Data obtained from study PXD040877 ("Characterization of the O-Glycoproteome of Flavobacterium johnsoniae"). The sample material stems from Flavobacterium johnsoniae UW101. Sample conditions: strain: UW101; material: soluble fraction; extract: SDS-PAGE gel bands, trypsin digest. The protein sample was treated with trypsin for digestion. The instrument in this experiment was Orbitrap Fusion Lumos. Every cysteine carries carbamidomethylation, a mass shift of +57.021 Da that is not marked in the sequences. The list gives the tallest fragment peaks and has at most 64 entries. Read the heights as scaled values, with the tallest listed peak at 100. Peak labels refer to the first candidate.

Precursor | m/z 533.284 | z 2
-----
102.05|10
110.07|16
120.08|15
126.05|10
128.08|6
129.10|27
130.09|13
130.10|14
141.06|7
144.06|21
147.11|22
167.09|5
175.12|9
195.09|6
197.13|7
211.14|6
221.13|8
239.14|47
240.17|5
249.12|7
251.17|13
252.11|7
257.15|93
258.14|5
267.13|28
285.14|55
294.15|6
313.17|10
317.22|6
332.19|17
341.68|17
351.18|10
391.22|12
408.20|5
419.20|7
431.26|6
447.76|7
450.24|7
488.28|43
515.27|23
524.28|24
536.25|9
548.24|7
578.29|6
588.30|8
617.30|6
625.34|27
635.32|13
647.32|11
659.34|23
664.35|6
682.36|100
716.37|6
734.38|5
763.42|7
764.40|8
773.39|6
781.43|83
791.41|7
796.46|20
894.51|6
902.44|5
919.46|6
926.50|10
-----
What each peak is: 147.11 y1; 332.19 y3; 431.26 y4; 488.28 y5; 625.34 y6; 313.17 y6^2; 682.36 y7; 341.68 y7^2; 781.43 y8; 391.22 y8^2; 894.51 y9; 447.76 y9^2; 285.14 b2; 578.29 b5; 734.38 b7; 791.41 b8; 919.46 b9; 129.10 y1-18; 130.09 y1-17; 258.14 y2-17; 764.40 y8-17; 267.13 b2-18; 617.30 b6-18; 716.37 b7-18; 773.39 b8-18; 144.06 a1; 257.15 a2; 524.28 precursor-18^2; 167.09 internal-GH-28; 195.09 internal-GH; 252.11 internal-GHG; 294.15 internal-VGH; 351.18 internal-VGHG; 102.05 immonium E; 110.07 immonium H
Call: [+42.0106]-ELVGHGVGQK (favoured)